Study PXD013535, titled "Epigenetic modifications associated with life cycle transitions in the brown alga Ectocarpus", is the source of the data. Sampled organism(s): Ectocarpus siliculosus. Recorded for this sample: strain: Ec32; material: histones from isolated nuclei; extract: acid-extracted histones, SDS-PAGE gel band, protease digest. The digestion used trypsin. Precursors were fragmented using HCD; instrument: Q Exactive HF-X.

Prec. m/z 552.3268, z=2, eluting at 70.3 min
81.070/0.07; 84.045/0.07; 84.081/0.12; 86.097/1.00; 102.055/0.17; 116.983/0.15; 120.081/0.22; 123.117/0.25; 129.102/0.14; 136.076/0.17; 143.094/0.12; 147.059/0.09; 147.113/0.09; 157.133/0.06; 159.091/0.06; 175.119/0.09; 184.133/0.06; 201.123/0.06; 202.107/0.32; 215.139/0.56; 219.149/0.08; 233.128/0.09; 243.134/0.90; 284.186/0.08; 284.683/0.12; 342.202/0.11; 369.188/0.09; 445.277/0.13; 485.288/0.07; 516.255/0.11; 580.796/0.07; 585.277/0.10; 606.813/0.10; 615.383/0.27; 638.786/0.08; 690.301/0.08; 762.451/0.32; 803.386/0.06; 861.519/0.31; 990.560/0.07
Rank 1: IEVFGLGGAIK (secure)
Formula: C52H86N12O14
Monoisotopic mass: 1102.6386 Da
Bond coverage: 6 of 10
Protein match: WD66_PHYPO66 kDa stress protein (p66) (Esi_0015_0106, D8LFK5)
Explained peaks:
81.070/0.07 <?>; 84.045/0.07 <immonium E-H2O>; 84.081/0.12 <immonium K-NH3>; 86.097/1.00 <immonium L/I>; 102.055/0.17 <immonium E>; 116.983/0.15 <?>; 120.081/0.22 <immonium F>; 123.117/0.25 <?>; 129.102/0.14 <y1-H2O+>; 136.076/0.17 <?>; 143.094/0.12 <?>; 147.059/0.09 <?>; 147.113/0.09 <y1+>; 157.133/0.06 <?>; 159.091/0.06 <?>; 175.119/0.09 <?>; 184.133/0.06 <?>; 201.123/0.06 <?>; 202.107/0.32 <?>; 215.139/0.56 <a2+>; 219.149/0.08 <?>; 233.128/0.09 <?>; 243.134/0.90 <b2+>; 284.186/0.08 <?>; 284.683/0.12 <?>; 342.202/0.11 <b3+>; 369.188/0.09 <?>; 445.277/0.13 <y5+>; 485.288/0.07 <?>; 516.255/0.11 <?>; 580.796/0.07 <?>; 585.277/0.10 <?>; 606.813/0.10 <?>; 615.383/0.27 <y7+>; 638.786/0.08 <?>; 690.301/0.08 <?>; 762.451/0.32 <y8+>; 803.386/0.06 <?>; 861.519/0.31 <y9+>; 990.560/0.07 <y10+>